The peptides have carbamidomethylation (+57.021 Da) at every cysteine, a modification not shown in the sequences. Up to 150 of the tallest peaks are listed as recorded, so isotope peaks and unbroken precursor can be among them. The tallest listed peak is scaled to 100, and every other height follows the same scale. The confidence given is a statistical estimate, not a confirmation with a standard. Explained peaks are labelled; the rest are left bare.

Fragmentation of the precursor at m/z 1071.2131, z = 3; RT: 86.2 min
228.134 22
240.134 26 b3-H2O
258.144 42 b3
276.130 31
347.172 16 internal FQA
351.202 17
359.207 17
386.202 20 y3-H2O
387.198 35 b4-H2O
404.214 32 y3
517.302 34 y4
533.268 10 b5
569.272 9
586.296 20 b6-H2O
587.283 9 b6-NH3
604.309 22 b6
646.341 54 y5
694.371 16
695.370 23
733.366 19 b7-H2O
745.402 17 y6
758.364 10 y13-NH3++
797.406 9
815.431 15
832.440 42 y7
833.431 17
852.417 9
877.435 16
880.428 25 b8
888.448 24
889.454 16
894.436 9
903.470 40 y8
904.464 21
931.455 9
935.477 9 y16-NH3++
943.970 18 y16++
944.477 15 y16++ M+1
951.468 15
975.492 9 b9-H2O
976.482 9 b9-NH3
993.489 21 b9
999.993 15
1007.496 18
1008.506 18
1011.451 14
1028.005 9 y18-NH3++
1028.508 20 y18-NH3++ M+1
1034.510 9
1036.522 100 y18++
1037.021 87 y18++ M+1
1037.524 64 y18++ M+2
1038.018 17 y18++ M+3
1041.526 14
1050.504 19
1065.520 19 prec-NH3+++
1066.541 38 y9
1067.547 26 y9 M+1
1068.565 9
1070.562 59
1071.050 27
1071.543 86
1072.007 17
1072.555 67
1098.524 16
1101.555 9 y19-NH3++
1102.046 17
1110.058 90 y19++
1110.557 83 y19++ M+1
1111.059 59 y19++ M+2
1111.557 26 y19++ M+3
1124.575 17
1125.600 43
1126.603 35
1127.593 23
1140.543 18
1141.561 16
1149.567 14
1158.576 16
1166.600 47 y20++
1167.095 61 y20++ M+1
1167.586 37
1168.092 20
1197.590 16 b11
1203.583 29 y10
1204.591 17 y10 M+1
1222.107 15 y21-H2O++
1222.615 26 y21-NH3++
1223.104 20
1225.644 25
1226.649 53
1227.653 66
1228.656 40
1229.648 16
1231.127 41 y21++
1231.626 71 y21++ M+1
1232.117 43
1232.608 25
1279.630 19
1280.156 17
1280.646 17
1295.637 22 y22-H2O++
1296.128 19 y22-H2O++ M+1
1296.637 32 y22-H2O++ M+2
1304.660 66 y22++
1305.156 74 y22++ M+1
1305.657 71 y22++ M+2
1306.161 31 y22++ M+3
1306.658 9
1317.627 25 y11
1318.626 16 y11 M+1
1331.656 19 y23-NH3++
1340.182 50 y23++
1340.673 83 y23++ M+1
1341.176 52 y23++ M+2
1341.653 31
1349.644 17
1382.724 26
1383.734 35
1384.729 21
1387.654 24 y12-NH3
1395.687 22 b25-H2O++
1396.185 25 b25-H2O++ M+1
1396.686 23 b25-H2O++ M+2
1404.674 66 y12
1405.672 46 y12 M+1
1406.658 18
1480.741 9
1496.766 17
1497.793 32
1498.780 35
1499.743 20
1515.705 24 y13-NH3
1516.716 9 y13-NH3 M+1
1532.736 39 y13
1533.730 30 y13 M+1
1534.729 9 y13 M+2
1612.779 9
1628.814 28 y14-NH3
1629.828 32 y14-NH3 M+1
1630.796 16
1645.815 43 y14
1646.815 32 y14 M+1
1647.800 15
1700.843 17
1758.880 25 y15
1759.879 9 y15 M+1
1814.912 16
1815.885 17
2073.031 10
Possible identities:
* VGTFQAFELFGQQLLQSNHYASVEIQEK (prob. 90%)
Modifications: none
Monoisotopic mass: 3210.5986 Da
Error: +5.9 ppm
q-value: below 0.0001
Measured neutral mass: 3210.617 Da
Residues the ladder does not order: V1-T3, F4-Q5, Q26-K28

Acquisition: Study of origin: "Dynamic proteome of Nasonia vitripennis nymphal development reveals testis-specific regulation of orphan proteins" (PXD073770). Derived from Nasonia vitripennis. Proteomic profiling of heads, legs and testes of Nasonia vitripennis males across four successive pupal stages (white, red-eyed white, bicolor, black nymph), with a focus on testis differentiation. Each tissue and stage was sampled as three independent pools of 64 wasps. The proteins were cleaved with trypsin. Measurements were performed with Q Exactive HF as the instrument.